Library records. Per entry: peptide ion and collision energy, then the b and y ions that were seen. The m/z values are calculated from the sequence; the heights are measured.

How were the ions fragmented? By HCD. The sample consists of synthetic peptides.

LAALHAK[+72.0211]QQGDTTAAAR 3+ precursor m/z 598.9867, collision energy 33
175.119	21	y(1)
185.128	45	b(2)
246.156	8	y(2)
256.166	15	b(3)
317.193	19	y(3)
369.250	2	b(4)
388.230	43	y(4)
389.235	13	b(7)++
453.264	11	b(8)++
489.278	48	y(5)
506.309	13	b(5)
517.293	4	b(9)++
545.804	3	b(10)++
577.346	21	b(6)
590.326	65	y(6)
603.317	4	b(11)++
645.326	2	y(12)++
705.353	48	y(7)
713.855	13	y(13)++
762.374	100	y(8)
770.397	2	y(14)++
777.462	44	b(7)
805.916	14	y(15)++
841.434	17	y(16)++
890.433	34	y(9)
905.520	31	b(8)
1018.491	12	y(10)
1033.579	4	b(9)
1205.627	4	b(11)
1218.607	10	y(11)
1289.644	15	y(12)
1426.703	2	y(13)

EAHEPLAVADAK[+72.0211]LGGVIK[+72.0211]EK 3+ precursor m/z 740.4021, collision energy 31
147.113	22	y(1)
201.087	3	b(2)
276.155	17	y(2)
338.146	11	b(3)
339.166	1	b(6)++
373.226	2	y(6)++
374.685	2	b(7)++
424.219	6	b(8)++
459.738	1	b(9)++
467.188	9	b(4)
476.271	24	y(3)
517.251	17	b(10)++
564.241	8	b(5)
589.356	20	y(4)
652.828	2	b(12)++
677.325	10	b(6)
688.424	8	y(5)
745.445	9	y(6)
748.362	29	b(7)
802.467	100	y(7)
847.431	22	b(8)
915.551	55	y(8)
918.468	6	b(9)
1033.495	9	b(10)
1037.047	2	b(19)++
1104.532	18	b(11)
1115.667	8	y(9)
1186.704	5	y(10)
1301.731	2	y(11)
1304.648	1	b(12)
1372.768	3	y(12)
1630.844	1	b(16)

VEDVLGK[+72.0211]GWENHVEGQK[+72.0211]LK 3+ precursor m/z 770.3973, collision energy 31
147.113	19	y(1)
229.118	43	b(2)
260.197	15	y(2)
344.145	84	b(3)
407.221	1	b(7)++
443.214	14	b(4)
460.313	8	y(3)
505.785	4	y(8)++
556.298	5	b(5)
562.807	5	y(9)++
588.372	1	y(4)
593.293	1	b(10)++
613.319	5	b(6)
645.393	14	y(5)
720.367	9	y(11)++
748.878	33	y(12)++
774.436	11	y(6)
848.936	13	y(13)++
861.410	6	b(15)++
870.457	1	b(8)
873.504	9	y(7)
877.447	100	y(14)++
933.989	43	y(15)++
983.523	9	y(16)++
1010.563	10	y(8)
1041.037	19	y(17)++
1124.606	10	y(9)
1253.648	5	y(10)
1496.749	2	y(12)

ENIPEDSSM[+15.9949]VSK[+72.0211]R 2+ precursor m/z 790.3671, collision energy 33
175.119	19	y(1)
244.093	100	b(2)
357.177	8	b(3)
375.235	3	y(2)
398.205	1	y(6)++
462.267	16	y(3)
561.336	8	y(4)
563.756	1	y(9)++
612.282	59	y(10)++
668.824	4	y(11)++
698.299	1	b(6)
708.371	4	y(5)
795.403	8	y(6)
882.435	15	y(7)
997.462	27	y(8)
1126.505	19	y(9)
1223.557	94	y(10)
1336.641	3	y(11)